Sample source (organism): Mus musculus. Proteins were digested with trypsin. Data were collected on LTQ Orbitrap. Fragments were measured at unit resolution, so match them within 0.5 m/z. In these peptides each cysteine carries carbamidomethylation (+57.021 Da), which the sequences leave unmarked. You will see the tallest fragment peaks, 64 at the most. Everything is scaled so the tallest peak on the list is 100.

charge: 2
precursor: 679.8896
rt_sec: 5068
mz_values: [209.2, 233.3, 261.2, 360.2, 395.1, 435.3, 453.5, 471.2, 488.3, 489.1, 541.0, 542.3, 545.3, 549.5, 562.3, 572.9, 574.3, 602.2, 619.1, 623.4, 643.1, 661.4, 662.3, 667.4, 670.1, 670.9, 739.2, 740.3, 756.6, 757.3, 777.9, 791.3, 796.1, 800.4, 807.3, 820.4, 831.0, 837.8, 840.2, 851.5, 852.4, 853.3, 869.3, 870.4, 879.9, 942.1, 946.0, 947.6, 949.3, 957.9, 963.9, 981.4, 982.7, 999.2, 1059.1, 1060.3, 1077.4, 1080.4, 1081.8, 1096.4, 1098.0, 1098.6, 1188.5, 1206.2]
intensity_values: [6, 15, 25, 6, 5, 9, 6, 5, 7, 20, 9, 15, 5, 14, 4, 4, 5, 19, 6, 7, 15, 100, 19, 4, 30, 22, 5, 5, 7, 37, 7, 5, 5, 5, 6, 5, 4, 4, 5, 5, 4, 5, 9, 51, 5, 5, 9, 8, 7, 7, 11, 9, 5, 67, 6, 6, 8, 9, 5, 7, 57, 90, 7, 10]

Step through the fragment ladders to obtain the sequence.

The precursor has m/z 679.8896 and charge 2+, which gives a neutral mass of 1357.765 Da.

y ions read from the C-terminal end; the starting point is water plus a proton (19.018):
y 395.1: +376.1 = an unassigned stretch
y 542.3: +147.2 = F
y 643.1: +100.8 = T
y 757.3: +114.2 = N
y 870.4: +113.1 = L/I
y 999.2: +128.8 = E
y 1098.6: +99.4 = V
Step from the final y ion to the whole peptide (MH+): 260.2 = a mass that would fit E + M, or F + L/I, or L/I + M(+15.99), or P + Y

b series, N-terminal residue first, counted from a proton (1.007):
b2 261.2: +260.2 = a mass that would fit E + M, or F + L/I, or L/I + M(+15.99), or P + Y
b3 360.2: +99.0 = V
b4 489.1: +128.9 = E
b5 602.2: +113.1 = L/I
b 1077.4: +475.2 = an unassigned stretch
Last b ion to MH+ minus water: 263.4 = an unassigned stretch

b 1077.4 plus y 395.1 differs from the neutral mass plus two protons by 112.7 = L/I

Together the steps give {260.2}VELNTFL{263.4}, with each open stretch written as its mass. L stands for leucine or isoleucine, which have the same mass.

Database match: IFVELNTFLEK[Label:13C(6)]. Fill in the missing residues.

The gap of 260.2 is IF, calculated 260.152.
The gap of 263.4 is EK[Label:13C(6)], calculated 263.158.
Whole peptide: calculated 1357.759 Da, measured 1357.765.

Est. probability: 99%
Interpreted peaks:
261.2 → b2
360.2 → b3
395.1 → y3
471.2 → b4-H2O
489.1 → b4
542.3 → y4
549.5 → y9(2+)
602.2 → b5
623.4 → y10(2+)
643.1 → y5
739.2 → y6-H2O
757.3 → y6
800.4 → b7-NH3
853.3 → y7-NH3
870.4 → y7
981.4 → y8-H2O
999.2 → y8
1060.3 → b9-NH3
1077.4 → b9
1080.4 → y9-H2O
1098.6 → y9
1188.5 → b10-H2O